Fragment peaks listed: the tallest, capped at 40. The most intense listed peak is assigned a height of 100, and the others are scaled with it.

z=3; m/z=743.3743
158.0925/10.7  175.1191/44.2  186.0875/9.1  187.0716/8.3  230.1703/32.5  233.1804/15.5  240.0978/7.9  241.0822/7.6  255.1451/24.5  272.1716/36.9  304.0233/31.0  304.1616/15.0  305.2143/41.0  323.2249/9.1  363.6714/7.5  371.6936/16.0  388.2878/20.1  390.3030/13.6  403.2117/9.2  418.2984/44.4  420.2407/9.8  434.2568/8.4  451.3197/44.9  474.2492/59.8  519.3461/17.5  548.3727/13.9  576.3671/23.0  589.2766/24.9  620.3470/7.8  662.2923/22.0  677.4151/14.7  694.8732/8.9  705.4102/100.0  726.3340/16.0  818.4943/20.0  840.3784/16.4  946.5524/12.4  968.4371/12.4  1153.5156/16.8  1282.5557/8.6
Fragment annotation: 175.1191 y1, 272.1716 y2, 403.2117 y3, 474.2492 y4, 589.2766 y5, 726.3340 y6, 363.6714 y6(2+), 840.3784 y7, 968.4371 y8, 1153.5156 y10, 1282.5557 y11, 418.2984 b1, 519.3461 b2, 576.3671 b3, 705.4102 b4, 818.4943 b5, 946.5524 b6, 158.0925 y1-NH3, 255.1451 y2-NH3, 390.3030 a1, 548.3727 a3, 677.4151 a4, 186.0875 internal-GQ, 187.0716 internal-GE, 305.2143 intact tag
Best candidate: (+304.21)-LTGELQEGQQNHDAMPR
Conf.: 99%
Mods: a TMTpro tag on the N-terminus; Elemental formula: C86[13C]7H151N27[15N]2O32S; Theoretical neutral mass: 2227.0976 Da; Precursor mass error: +1.5 ppm; Intensity explained: 70%; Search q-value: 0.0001; Residues the ladder does not order: G8-Q9

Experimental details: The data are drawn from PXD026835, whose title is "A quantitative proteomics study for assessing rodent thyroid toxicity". This one is from Rattus norvegicus. Sample details: strain: Wistar (RjHan:WI), male; material: liver; fraction: 2. Protease: trypsin. Acquired on Q Exactive HF with HCD.